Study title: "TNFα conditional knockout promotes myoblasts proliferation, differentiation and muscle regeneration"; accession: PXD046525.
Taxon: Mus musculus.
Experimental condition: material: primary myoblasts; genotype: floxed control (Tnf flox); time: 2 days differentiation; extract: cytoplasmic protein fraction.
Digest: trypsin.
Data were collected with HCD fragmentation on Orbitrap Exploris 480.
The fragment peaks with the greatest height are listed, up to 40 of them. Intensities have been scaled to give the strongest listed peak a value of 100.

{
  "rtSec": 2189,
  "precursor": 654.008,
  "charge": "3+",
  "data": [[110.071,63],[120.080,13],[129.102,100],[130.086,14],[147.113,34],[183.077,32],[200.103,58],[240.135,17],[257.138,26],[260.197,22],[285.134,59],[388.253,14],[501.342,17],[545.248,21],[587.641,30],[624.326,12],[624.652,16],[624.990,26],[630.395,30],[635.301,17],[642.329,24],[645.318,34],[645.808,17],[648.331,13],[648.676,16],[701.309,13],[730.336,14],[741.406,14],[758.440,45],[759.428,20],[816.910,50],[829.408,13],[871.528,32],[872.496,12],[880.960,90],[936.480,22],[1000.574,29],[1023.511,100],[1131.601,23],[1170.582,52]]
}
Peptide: AQKDEEKMEIQEIQLK [very high]
Modifications: none | Molecular formula: C83H142N22O30S | Explained intensity: 56% | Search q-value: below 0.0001 | Protein match: Tropomyosin alpha-1 chain (Tpm1, P58771) | Protein positions: 134-149
Identified fragments: 129.102 y_1-H2O | 130.086 y_1-NH3 | 147.113 y_1 | 183.077 b_2-NH3 | 200.103 b_2 | 260.197 y_2 | 388.253 y_3 | 501.342 y_4 | 545.248 b_9 2+ | 587.641 y_14 3+ | 648.331 parent-NH3 3+ | 701.309 b_6 | 730.336 b_12 2+ | 741.406 y_6-NH3 | 758.440 y_6 | 816.910 y_13 2+ | 829.408 b_7 | 871.528 y_7 | 880.960 y_14 2+ | 936.480 y_15-NH3 2+ | 1000.574 y_8 | 1131.601 y_9